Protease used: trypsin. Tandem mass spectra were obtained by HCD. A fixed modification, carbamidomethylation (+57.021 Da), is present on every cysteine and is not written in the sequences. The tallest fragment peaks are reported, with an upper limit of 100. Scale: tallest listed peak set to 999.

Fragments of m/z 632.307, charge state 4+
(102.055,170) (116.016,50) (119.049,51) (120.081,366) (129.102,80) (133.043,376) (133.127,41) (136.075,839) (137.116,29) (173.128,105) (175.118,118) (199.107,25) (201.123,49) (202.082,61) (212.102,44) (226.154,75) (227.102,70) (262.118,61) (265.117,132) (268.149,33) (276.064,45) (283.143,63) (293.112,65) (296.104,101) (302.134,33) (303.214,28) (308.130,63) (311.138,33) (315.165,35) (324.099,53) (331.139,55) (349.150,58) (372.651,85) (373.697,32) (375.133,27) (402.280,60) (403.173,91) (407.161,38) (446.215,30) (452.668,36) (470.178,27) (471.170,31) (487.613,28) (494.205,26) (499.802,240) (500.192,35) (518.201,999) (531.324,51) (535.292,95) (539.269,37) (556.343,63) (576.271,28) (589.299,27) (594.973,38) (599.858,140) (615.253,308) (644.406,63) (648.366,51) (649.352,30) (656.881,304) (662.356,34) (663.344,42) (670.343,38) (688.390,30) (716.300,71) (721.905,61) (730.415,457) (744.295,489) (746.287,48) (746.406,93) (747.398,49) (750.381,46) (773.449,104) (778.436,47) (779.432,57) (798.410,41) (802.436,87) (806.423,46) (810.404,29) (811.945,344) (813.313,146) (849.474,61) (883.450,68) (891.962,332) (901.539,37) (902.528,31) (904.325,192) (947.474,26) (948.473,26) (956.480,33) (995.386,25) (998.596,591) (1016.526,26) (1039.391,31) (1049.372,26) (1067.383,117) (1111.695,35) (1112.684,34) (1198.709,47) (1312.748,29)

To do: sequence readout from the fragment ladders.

The uncharged mass of the precursor at m/z 632.307 (4+) is 2525.199 Da.

y ions: C-terminus first, starting mass water plus a proton (19.018):
y1 175.118: +156.100 = R
y2 303.214: +128.096 = K
y3 402.280: +99.066 = V
y4 531.324: +129.044 = E
y5 644.406: +113.082 = L/I
y6 773.449: +129.043 = E
y7 901.539: +128.090 = K
y8 998.596: +97.057 = P
y10 1198.709: +200.113 = a gap that fits L/I + S, or T + V (order open)
y11 1312.748: +114.039 = N
Delta (MH+ - last y): 1213.46 = a gap that this step does not resolve

b series | from N-terminus | start H+ (1.007):
b? 403.173: +402.166 = a gap that this step does not resolve
b? 518.201: +115.028 = D
b? 615.253: +97.052 = P
b? 744.295: +129.042 = E
b? 904.325: +160.030 = C(+57.02)
b? 1067.383: +163.058 = Y

Across the two ladders, b 1067.383 to the complement of y 1312.748: 147.08 = F

Result: [402.166]DPECYFN[200.113]PKELEVKR, incomplete where a mass is shown. Leu and Ile weigh the same, so both are written L.

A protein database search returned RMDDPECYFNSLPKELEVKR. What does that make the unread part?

The gap of 402.166 is RMD, calculated 402.169.
The gap of 200.113 is SL, calculated 200.116.
Calculated mass 2525.204 Da; observed 2525.199 Da.

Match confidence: almost certain, 99%
Fragment assignments: 102.06 -> immonium E, 120.08 -> immonium F, 133.04 -> immonium C(cam), 136.08 -> immonium Y, 173.13 -> int. SL-CO, 175.12 -> y1, 199.11 -> int. PE-CO, 201.12 -> int. SL, 202.08 -> int. NS, 226.15 -> int. PK, 227.10 -> int. PE, 262.12 -> int. FN, 283.14 -> int. YF-CO, 296.10 -> int. CY-CO, 303.21 -> y2, 308.13 -> b5(2+), 311.14 -> int. YF, 315.17 -> int. NSL, 324.10 -> int. CY, 331.14 -> int. FNS-H2O, 349.15 -> int. FNS, 372.65 -> b6(2+), 402.28 -> y3, 403.17 -> b3, 452.67 -> b7(2+), 471.17 -> int. CYF, 499.80 -> y8(2+), 500.19 -> b4-H2O, 518.20 -> b4, 531.32 -> y4, 556.34 -> y9(2+), 594.97 -> y14(3+), 599.86 -> y10(2+), 615.25 -> b5, 644.41 -> y5, 648.37 -> y11-NH3(2+), 656.88 -> y11(2+), 670.34 -> y16(3+), 716.30 -> a6, 721.91 -> y12-NH3(2+), 730.42 -> y12(2+), 744.30 -> b6, 773.45 -> y6, 811.95 -> y13(2+), 883.45 -> y14-NH3(2+), 891.96 -> y14(2+), 901.54 -> y7, 904.33 -> b7, 947.47 -> y15-H2O(2+), 956.48 -> y15(2+), 998.60 -> y8, 1039.39 -> a8, 1049.37 -> b8-H2O, 1067.38 -> b8, 1198.71 -> y10, 1312.75 -> y11